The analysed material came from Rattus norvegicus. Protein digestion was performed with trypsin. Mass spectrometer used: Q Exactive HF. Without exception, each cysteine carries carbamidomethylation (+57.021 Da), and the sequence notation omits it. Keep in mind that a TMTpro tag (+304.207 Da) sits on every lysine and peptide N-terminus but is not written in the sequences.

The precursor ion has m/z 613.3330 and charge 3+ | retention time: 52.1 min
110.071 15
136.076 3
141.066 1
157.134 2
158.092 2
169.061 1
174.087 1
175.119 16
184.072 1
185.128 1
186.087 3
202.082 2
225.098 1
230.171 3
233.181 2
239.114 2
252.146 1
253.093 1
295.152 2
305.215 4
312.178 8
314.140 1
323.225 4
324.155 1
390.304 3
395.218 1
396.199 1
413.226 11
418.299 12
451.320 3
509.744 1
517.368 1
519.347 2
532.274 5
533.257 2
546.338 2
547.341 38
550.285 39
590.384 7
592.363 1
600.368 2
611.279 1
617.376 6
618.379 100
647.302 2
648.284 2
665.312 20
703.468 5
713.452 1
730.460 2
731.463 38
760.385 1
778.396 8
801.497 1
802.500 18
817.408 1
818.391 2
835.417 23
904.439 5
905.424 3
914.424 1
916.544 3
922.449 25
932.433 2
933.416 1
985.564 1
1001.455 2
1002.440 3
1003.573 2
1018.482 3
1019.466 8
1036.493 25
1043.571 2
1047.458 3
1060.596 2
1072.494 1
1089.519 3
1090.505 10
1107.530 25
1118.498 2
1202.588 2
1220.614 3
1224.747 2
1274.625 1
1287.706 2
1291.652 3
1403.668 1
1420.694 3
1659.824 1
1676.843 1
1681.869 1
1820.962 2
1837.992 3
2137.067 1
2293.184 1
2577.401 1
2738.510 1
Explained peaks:
175.119,y1
312.178,y2
413.226,y3
550.285,y4
665.312,y5
778.396,y6
835.417,y7
922.449,y8
1036.493,y9
1107.530,y10
1220.614,y11
1291.652,y12
1420.694,y13
418.299,b1
547.341,b2
618.379,b3
731.463,b4
802.500,b5
916.544,b6
1003.573,b7
1060.596,b8
158.092,y1-NH3
295.152,y2-NH3
395.218,y3-H2O
396.199,y3-NH3
532.274,y4-H2O
533.257,y4-NH3
647.302,y5-H2O
648.284,y5-NH3
324.155,y5-H2O²⁺
760.385,y6-H2O
817.408,y7-H2O
818.391,y7-NH3
904.439,y8-H2O
905.424,y8-NH3
1018.482,y9-H2O
1019.466,y9-NH3
509.744,y9-H2O²⁺
1089.519,y10-H2O
1090.505,y10-NH3
1274.625,y12-NH3
1403.668,y13-NH3
600.368,b3-H2O
713.452,b4-H2O
985.564,b7-H2O
1043.571,b8-NH3
390.304,a1
519.347,a2
590.384,a3
703.468,a4
1837.992,p
157.134,internal AI-CO
174.087,internal NS-CO
184.072,internal NS-H2O
185.128,internal AI
186.087,internal AN
202.082,internal NS
225.098,internal DH-CO
239.114,internal HT
253.093,internal DH
110.071,imm(H)
305.215,cleaved tag
Rank 1: LEAIANSGLDHTHR - 99%
PTMs: only the fixed ones
Theoretical neutral mass: 1836.9767 Da
Precursor error: +0.3 ppm
Intensity explained: 90%
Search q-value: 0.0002
Source protein: Choline transporter-like protein 1 (Slc44a1, Q8VII6)
Organism: Rattus norvegicus
Order not shown by the fragments: none